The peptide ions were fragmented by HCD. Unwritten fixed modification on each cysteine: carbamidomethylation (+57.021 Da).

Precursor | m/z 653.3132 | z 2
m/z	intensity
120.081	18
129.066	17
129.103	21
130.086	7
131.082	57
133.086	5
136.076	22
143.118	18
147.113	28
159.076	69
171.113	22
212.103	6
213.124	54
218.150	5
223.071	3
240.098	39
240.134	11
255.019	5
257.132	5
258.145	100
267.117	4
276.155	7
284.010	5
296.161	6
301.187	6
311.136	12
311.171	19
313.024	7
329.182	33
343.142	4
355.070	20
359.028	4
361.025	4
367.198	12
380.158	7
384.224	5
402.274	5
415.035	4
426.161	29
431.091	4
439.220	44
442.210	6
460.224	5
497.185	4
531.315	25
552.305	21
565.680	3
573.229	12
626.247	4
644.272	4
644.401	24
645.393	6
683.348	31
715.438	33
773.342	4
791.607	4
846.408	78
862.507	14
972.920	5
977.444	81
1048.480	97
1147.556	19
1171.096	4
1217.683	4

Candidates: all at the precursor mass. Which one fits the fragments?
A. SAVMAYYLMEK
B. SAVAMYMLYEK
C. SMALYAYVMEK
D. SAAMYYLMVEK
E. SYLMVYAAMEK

B. Matches (b and y ions) = 9 for A, 13 for B, 2 for C, 4 for D and 2 for E.

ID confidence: confident
Fragment ions: y1 +K at 147.113, y2 +E at 276.155, y3 +Y at 439.220, y4 +L at 552.305, y5 +M at 683.348, y6 +Y at 846.408, y7 +M at 977.444, y8 +A at 1048.480, y9 +V at 1147.556, b2 +SA at 159.076, b3 +V at 258.145, b4 +A at 329.182, b5 +M at 460.224, y1-H2O at 129.103, y1-NH3 at 130.086, b3-H2O at 240.134, b4-H2O at 311.171, b5-H2O at 442.210, a2 at 131.082, a4 at 301.187, internal AV-CO at 143.118, internal AV at 171.113, imm. Y at 136.076